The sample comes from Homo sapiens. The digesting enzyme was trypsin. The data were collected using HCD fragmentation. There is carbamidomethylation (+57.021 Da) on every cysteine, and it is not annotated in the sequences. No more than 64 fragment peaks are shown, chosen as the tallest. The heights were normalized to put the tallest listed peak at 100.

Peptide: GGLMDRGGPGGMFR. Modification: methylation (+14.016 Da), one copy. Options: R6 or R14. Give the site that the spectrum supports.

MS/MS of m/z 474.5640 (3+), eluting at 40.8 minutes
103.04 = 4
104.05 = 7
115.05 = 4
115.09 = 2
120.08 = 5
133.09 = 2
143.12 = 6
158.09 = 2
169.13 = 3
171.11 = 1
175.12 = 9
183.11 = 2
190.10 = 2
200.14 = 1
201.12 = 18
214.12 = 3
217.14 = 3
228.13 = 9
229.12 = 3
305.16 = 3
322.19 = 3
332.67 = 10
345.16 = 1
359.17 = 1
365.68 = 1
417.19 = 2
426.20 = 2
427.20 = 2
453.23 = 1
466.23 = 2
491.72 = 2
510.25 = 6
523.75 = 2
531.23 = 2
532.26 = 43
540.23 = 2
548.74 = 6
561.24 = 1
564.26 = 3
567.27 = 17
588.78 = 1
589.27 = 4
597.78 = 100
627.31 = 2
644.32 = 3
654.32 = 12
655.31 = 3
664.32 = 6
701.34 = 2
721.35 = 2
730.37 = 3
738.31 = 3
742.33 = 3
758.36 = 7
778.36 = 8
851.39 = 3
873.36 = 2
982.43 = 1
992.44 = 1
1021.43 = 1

There is a fit between y_1 at 175.12, y_6++ at 332.67 and y_5 at 567.27 and R6, and none between y_1 at 175.12, y_6++ at 332.67 and y_5 at 567.27 and R14. Assigned site R6: GGLMDR[+14.0157]GGPGGMFR.

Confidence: very high
What each peak is: y_11++ at 597.78, y_10++ at 532.26, y_5 at 567.27, y_12++ at 654.32, y_6++ at 332.67, b_3 at 228.13, y_1 at 175.12, y_8 at 778.36, b_8 at 758.36, imm M at 104.05, int. GL-CO at 143.12, y_4 at 510.25, y_6 at 664.32, imm F at 120.08, y_11-NH3++ at 589.27, b_2 at 115.05, y_2-NH3 at 305.16, a_8 at 730.37, b_6 at 644.32, y_2 at 322.19, y_10-NH3++ at 523.75, y_1-NH3 at 158.09, y_9-NH3++ at 466.23, b_7 at 701.34, y_7 at 721.35, int. MDR[+14.0157] at 417.19, b_4 at 359.17, y_11-H2O++ at 588.78, a_3 at 200.14, y_3 at 453.23, int. GL at 171.11